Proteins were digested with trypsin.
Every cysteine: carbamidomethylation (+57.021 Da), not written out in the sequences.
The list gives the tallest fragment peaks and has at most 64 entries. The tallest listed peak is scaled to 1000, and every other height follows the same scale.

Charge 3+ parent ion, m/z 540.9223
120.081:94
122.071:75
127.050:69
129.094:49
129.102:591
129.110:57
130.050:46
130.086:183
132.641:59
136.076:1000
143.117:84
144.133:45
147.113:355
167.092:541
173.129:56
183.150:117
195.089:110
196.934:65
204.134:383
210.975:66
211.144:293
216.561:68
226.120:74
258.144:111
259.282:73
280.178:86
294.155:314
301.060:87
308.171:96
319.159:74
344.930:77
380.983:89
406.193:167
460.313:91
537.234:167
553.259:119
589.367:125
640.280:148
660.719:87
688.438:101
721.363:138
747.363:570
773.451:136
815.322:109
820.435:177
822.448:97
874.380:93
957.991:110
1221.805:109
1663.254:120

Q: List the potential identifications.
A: GHVVCSYAPLMSDGK
Posterior probability: 99%

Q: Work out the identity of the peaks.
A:
  129.102 y1-H2O
  130.086 y1-NH3
  136.076 immonium Y
  147.113 y1
  167.092 a2
  183.150 internal PL-CO
  195.089 b2
  204.134 y2
  211.144 internal PL
  294.155 b3
  319.159 y3
  406.193 y4
  537.234 y5
  553.259 b5
  640.280 b6
  747.363 y7
  874.380 b8

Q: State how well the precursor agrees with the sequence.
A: The expected m/z is 540.9218, making the error +0.9 ppm.

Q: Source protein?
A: Heme oxygenase HugZ (hugZ, O25087, Helicobacter pylori), residues 110 to 124.